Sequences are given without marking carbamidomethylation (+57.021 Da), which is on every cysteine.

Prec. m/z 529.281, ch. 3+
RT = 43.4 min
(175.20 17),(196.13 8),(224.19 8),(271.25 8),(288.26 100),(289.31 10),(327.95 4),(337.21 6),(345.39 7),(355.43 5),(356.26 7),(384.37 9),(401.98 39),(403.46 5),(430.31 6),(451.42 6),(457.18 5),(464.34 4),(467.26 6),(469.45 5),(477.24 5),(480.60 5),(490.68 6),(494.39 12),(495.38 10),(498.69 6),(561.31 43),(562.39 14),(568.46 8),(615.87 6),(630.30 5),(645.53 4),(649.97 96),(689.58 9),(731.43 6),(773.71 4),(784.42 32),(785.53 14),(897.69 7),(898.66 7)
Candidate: HW(diox)LVTDIKGTDIR
Posterior probability: 90%
Modifications: dioxidation on W2
Molecular formula: C70H112N20O22
Theoretical neutral mass: 1584.8260 Da
Intensity explained: 74%
Cleavages seen: 9 of 12
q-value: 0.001
Order taken from the database: H1-W2, T5-D6, G9-T10
Assigned peaks:
(175.20 17) "y1",(196.13 8) "unknown",(224.19 8) "unknown",(271.25 8) "y2-NH3",(288.26 100) "y2",(289.31 10) "unknown",(327.95 4) "unknown",(337.21 6) "unknown",(345.39 7) "y6++",(355.43 5) "unknown",(356.26 7) "b2",(384.37 9) "unknown",(401.98 39) "y7++",(403.46 5) "y3",(430.31 6) "unknown",(451.42 6) "unknown",(457.18 5) "unknown",(464.34 4) "unknown",(467.26 6) "unknown",(469.45 5) "b3",(477.24 5) "unknown",(480.60 5) "unknown",(490.68 6) "unknown",(494.39 12) "unknown",(495.38 10) "unknown",(498.69 6) "unknown",(561.31 43) "y5",(562.39 14) "y5 isotope",(568.46 8) "b4",(615.87 6) "y11++",(630.30 5) "unknown",(645.53 4) "unknown",(649.97 96) "b11++",(689.58 9) "y6",(731.43 6) "unknown",(773.71 4) "unknown",(784.42 32) "b6",(785.53 14) "b6 isotope",(897.69 7) "b7",(898.66 7) "unknown"

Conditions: The sample was obtained from Sus scrofa domesticus. Recorded for this sample: strain: Pietrain; material: epididymal spermatozoa; health: mature fertile; fraction: gel band 18; extract: SDS extraction, SDS-PAGE in-gel tryptic digest. The proteins were cleaved with trypsin. Data were collected with CID fragmentation on LTQ Orbitrap Velos. Low-resolution MS/MS; allow 0.5 m/z on fragment masses.